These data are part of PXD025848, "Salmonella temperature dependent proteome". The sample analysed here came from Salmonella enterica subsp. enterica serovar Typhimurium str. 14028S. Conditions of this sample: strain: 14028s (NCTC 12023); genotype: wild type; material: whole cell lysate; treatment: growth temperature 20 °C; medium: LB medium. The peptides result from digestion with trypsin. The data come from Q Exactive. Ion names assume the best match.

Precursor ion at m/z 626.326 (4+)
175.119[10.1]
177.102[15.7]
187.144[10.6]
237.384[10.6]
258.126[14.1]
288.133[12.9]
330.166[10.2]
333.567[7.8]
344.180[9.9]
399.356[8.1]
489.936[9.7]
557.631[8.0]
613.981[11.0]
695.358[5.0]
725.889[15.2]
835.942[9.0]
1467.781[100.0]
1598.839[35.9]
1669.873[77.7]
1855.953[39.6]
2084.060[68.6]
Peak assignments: y1 +R 175.119, y12 1467.781, y12^3 489.936, y13 +M 1598.839, y14 +A 1669.873, y15 +W 1855.953, y17 +DL 2084.060, y17^3 695.358, y12-NH3^2 725.889, b3-H2O 288.133, a2 177.102, int WA 258.126, int TID 330.166
Potential peptides:
1) GFTIDLWAMPVQRPYNPNARR	0.45
2) GFTLDLWAMPVQRPYNPNARR	0.45
Precursor neutral mass: 2501.275 Da